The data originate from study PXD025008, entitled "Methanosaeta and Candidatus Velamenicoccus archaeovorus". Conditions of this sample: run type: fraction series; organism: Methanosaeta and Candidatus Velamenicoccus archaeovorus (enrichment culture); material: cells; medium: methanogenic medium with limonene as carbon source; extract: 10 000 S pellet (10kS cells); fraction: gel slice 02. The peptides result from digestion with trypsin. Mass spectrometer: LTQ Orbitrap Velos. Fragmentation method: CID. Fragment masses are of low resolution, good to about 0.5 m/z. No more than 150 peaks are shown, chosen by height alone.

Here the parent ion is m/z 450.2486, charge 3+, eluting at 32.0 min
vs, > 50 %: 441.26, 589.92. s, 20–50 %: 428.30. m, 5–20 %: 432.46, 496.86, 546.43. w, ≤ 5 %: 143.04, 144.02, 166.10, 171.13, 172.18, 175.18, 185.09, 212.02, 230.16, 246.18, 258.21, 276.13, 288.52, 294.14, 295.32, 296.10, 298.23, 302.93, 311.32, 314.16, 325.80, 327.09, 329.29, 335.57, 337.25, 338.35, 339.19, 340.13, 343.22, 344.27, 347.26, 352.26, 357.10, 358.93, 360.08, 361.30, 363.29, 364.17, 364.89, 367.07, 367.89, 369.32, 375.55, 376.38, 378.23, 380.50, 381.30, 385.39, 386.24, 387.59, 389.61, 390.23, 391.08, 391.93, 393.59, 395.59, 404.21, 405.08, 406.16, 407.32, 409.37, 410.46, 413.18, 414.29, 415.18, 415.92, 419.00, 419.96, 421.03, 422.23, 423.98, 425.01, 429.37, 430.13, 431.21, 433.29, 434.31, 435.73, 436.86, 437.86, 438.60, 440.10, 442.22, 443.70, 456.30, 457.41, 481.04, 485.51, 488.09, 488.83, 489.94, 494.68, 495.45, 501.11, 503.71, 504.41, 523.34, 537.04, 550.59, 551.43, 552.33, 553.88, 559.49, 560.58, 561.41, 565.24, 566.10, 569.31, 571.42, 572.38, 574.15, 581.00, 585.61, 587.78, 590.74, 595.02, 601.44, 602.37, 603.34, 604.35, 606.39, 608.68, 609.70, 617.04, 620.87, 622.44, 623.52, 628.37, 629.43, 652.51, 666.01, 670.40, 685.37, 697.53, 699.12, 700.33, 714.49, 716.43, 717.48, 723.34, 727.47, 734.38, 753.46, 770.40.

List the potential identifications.
- GISVQHVGDLPAR, 99%

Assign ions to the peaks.
y3	343.22
y6	628.37
y9^2	496.86
y10^2	546.43
y11^2	589.92
b2	171.13
y8-H2O^2	423.98
a2	143.04
y6 M+1	629.43

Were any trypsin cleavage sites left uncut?
No missed sites.

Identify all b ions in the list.
b2.

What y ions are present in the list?
y3, y6, y9, y10 and y11.

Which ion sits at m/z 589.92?
Assignment for m/z 589.92: y11^2, i.e. the last 11 residues (SVQHVGDLPAR), charge 2+.